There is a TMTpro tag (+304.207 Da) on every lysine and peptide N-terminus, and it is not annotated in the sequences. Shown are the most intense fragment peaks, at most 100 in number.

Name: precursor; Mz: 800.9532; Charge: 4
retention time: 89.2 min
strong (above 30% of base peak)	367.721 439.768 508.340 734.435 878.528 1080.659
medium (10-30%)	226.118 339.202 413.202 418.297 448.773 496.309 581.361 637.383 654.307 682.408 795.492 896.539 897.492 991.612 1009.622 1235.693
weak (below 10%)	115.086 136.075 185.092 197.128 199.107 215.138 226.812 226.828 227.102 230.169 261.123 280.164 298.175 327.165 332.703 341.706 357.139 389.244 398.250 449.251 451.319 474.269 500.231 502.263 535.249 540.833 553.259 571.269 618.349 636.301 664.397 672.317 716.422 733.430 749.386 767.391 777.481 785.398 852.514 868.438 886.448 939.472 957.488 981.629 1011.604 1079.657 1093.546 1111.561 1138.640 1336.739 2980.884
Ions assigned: {"451.319": "y(1) +K", "508.340": "y(2) +G", "637.383": "y(3) +E", "734.435": "y(4) +P", "367.721": "y(4)++", "897.492": "y(5) +Y", "449.251": "y(5)++", "1138.640": "y(7) +QI", "1235.693": "y(8) +P", "618.349": "y(8)++", "1336.739": "y(9) +T", "418.297": "b(1) +I", "581.361": "b(2) +Y", "682.408": "b(3) +T", "795.492": "b(4) +L", "896.539": "b(5) +T", "1009.622": "b(6) +L", "1080.659": "b(7) +A", "716.422": "y(4)-H2O", "664.397": "b(3)-H2O", "777.481": "b(4)-H2O", "878.528": "b(5)-H2O", "991.612": "b(6)-H2O", "981.629": "a(6)", "185.092": "internal PS", "197.128": "internal TL-H2O", "199.107": "internal TP", "215.138": "internal TL", "226.118": "internal PQ", "227.102": "internal PE", "261.123": "internal YP", "280.164": "internal PSL-H2O", "298.175": "internal PSL", "327.165": "internal TPQ", "339.202": "internal PQI", "413.202": "internal PSLD", "500.231": "internal PSLDS", "502.263": "internal PQIY", "571.269": "internal PSLDSA", "136.075": "Imm-Y"}
Proposed sequence: IYTLTLAPSLDSATITPQIYPEGK, 0.80; or IYTLTLAPSLDSATITPQLYPEGK, 0.20
I/L variants: identical fragment masses.
Observed mass: 3199.784 Da

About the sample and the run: Enzymatic digestion was performed using trypsin. The instrument was Orbitrap Fusion Lumos.